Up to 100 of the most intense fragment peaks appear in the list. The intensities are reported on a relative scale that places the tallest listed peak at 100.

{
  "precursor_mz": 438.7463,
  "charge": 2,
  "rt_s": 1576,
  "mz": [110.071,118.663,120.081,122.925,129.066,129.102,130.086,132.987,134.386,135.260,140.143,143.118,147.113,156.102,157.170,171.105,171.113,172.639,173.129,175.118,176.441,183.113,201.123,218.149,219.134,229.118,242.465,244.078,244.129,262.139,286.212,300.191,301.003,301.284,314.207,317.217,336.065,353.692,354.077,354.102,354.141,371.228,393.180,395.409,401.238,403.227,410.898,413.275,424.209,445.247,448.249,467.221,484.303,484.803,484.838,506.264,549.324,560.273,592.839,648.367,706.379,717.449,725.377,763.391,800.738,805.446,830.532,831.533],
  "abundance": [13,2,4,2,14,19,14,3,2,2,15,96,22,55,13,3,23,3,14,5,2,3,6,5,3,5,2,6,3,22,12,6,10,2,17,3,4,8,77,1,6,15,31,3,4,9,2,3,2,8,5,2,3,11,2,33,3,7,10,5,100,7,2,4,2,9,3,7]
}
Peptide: AVK(+72.02)LMDK (likely)
Matched peaks: 706.379 (y5) | 143.118 (a2) | 506.264 (y4) | 393.180 (y3) | 171.113 (b2) | 147.113 (y1) | 262.139 (y2) | 129.102 (y1-H2O) | 314.207 (int K(+72.02)L) | 371.228 (b3) | 130.086 (y1-NH3) | 286.212 (int K(+72.02)L-CO) | 805.446 (y6) | 403.227 (y6²⁺) | 445.247 (int K(+72.02)LM) | 353.692 (y5²⁺) | 560.273 (int K(+72.02)LMD) | 300.191 (int VK(+72.02)) | 244.129 (y2-H2O) | 413.275 (int VK(+72.02)L)

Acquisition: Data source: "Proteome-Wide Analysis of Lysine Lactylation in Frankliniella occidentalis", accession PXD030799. The sample was sourced from Frankliniella sp. BIOUG14947-G11. Experimental condition: material: whole insect; extract: anti-lactyllysine immunoaffinity enrichment. The proteins underwent trypsin digestion. The measurements used Q Exactive HF as the mass spectrometer and HCD for fragmentation.